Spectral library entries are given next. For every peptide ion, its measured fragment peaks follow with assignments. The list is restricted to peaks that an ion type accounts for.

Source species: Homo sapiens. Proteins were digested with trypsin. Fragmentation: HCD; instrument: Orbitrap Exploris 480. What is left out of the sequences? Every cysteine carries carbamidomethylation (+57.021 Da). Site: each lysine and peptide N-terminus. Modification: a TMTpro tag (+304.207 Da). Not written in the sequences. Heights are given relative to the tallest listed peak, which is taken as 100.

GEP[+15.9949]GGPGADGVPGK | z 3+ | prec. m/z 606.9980
    m/z 145.060 I 3 int. DG-CO
    m/z 155.081 I 11 int. GP
    m/z 173.055 I 2 int. DG
    m/z 212.102 I 4 int. GGP
    m/z 226.118 I 9 int. PGA
    m/z 303.200 I 37 y3^2
    m/z 305.214 I 5 whole tag
    m/z 341.145 I 6 int. PGAD
    m/z 362.235 I 4 b1
    m/z 382.171 I 4 int. P[+15.9949]GGPG
    m/z 398.166 I 11 int. PGADG
    m/z 451.319 I 16 y1
    m/z 453.208 I 2 int. P[+15.9949]GGPGA
    m/z 463.282 I 4 a2
    m/z 491.277 I 35 b2
    m/z 497.233 I 2 int. PGADGV
    m/z 508.340 I 35 y2
    m/z 604.326 I 2 b3
    m/z 605.393 I 100 y3
    m/z 643.335 I 5 b4-H2O
    m/z 661.346 I 16 b4
    m/z 690.372 I 5 a5
    m/z 700.357 I 26 b5-H2O
    m/z 704.462 I 2 y4
    m/z 718.367 I 73 b5
    m/z 761.483 I 2 y5
    m/z 872.441 I 14 b7
    m/z 876.508 I 3 y6
    m/z 915.483 I 4 a8
    m/z 943.478 I 12 b8
    m/z 1058.500 I 2 b9
    m/z 1087.530 I 3 a10
    m/z 1115.527 I 11 b10
    m/z 1186.599 I 2 a11
    m/z 1214.594 I 3 b11
Estimated confidence: 0.90

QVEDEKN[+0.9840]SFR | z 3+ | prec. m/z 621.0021
    m/z 120.081 I 15 F immonium
    m/z 158.092 I 8 y1-NH3
    m/z 175.119 I 50 y1
    m/z 305.160 I 7 y2-NH3
    m/z 305.214 I 26 whole tag
    m/z 409.219 I 100 y3
    m/z 433.272 I 23 b1
    m/z 478.777 I 6 y5^2
    m/z 506.234 I 9 y4-H2O
    m/z 524.245 I 33 y4
    m/z 532.341 I 7 b2
    m/z 543.299 I 16 y6^2
    m/z 600.811 I 9 y7^2
    m/z 661.384 I 12 b3
    m/z 669.382 I 10 b6^2
    m/z 714.867 I 7 y9^2
    m/z 726.893 I 17 b7^2
    m/z 770.412 I 6 b8^2
    m/z 776.409 I 15 b4
    m/z 1329.655 I 5 y8
Estimated confidence: 0.99

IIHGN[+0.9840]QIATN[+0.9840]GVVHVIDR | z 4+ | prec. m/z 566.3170
    m/z 110.071 I 100 H immonium
    m/z 158.092 I 2 y1-NH3
    m/z 173.055 I 3 int. GN[+0.9840]
    m/z 175.118 I 33 y1
    m/z 209.139 I 10 int. VH-CO
    m/z 237.134 I 12 int. VH
    m/z 244.092 I 4 int. N[+0.9840]Q
    m/z 273.119 I 4 y2-NH3
    m/z 274.102 I 3 int. TN[+0.9840]G
    m/z 290.145 I 5 y2
    m/z 301.113 I 8 int. GN[+0.9840]Q
    m/z 305.214 I 8 whole tag
    m/z 320.181 I 22 y5^2
    m/z 334.724 I 8 b3^2
    m/z 336.202 I 5 int. VVH
    m/z 363.234 I 5 b4^2
    m/z 369.715 I 5 y6^2
    m/z 390.303 I 6 a1
    m/z 403.229 I 21 y3
    m/z 418.297 I 28 b1
    m/z 420.747 I 18 b5^2
    m/z 447.760 I 5 y8^2
    m/z 484.777 I 50 b6^2
    m/z 502.297 I 37 y4
    m/z 503.386 I 3 a2
    m/z 531.381 I 40 b2
    m/z 541.319 I 21 b7^2
    m/z 555.797 I 3 y10^2
    m/z 576.837 I 14 b8^2
    m/z 591.316 I 2 y11^2
    m/z 618.355 I 8 b9-H2O^2
    m/z 622.330 I 3 y5-NH3
    m/z 627.361 I 4 b9^2
    m/z 639.356 I 42 y5
    m/z 668.440 I 7 b3
    m/z 675.870 I 3 b10-H2O^2
    m/z 684.874 I 7 b10^2
    m/z 704.380 I 3 b11-H2O^2
    m/z 704.878 I 4 b11-NH3^2
    m/z 713.383 I 16 b11^2
    m/z 738.424 I 22 y6
    m/z 762.920 I 3 b12^2
    m/z 837.492 I 2 y7
    m/z 840.485 I 4 b5
    m/z 894.513 I 11 y8
    m/z 968.549 I 3 b6
    m/z 1009.541 I 9 y9
    m/z 1110.588 I 9 y10
    m/z 1181.624 I 9 y11
Estimated confidence: 0.95